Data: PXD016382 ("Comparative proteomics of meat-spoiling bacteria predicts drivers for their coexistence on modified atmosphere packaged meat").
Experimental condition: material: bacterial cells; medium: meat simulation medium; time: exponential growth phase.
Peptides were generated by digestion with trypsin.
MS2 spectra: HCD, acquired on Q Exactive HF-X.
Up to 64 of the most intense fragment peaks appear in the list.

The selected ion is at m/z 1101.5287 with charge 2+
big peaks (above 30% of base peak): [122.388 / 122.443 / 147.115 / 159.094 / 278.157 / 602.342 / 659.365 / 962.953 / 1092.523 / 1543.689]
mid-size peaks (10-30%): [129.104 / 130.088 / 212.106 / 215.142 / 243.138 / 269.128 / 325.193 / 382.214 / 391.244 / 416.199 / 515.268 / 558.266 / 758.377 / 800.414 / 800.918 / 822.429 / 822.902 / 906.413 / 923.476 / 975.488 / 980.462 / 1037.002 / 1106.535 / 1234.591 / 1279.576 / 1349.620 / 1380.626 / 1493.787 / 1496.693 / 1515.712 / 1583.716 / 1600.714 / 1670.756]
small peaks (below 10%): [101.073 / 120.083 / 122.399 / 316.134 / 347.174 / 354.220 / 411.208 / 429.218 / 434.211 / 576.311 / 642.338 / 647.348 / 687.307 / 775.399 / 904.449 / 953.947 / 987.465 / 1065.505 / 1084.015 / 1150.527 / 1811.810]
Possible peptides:
  ELWEESGRYETYGPNLMK [0.99]
Molecular formula: C98H144N24O32S
Mass error: +14.9 ppm
Explained intensity: 68%
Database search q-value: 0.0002
From protein: Proline--tRNA ligase (proS, A0AAW8RAA0)
Residues: 78-95
Neutral mass: 2201.043 Da
Order not shown by the fragments: S6-R8, P14-N15
Ion assignments: 147.115 y1; 278.157 y2; 391.244 y3; 602.342 y5; 659.365 y6; 822.429 y7; 923.476 y8; 758.377 y13 2+; 822.902 y14 2+; 980.462 y16 2+; 1037.002 y17 2+; 243.138 b2; 429.218 b3; 558.266 b4; 687.307 b5; 987.465 b8; 1150.527 b9; 1279.576 b10; 1380.626 b11; 1543.689 b12; 1600.714 b13; 1811.810 b15; 906.413 b15 2+; 962.953 b16 2+; 129.104 y1-H2O; 130.088 y1-NH3; 642.338 y6-NH3; 411.208 b3-H2O; 953.947 b16-H2O 2+; 215.142 a2; 1092.523 p-H2O 2+; 212.106 int. PN; 269.128 int. GPN; 316.134 int. WE; 325.193 int. PNL; 382.214 int. GPNL; 159.094 imm(W)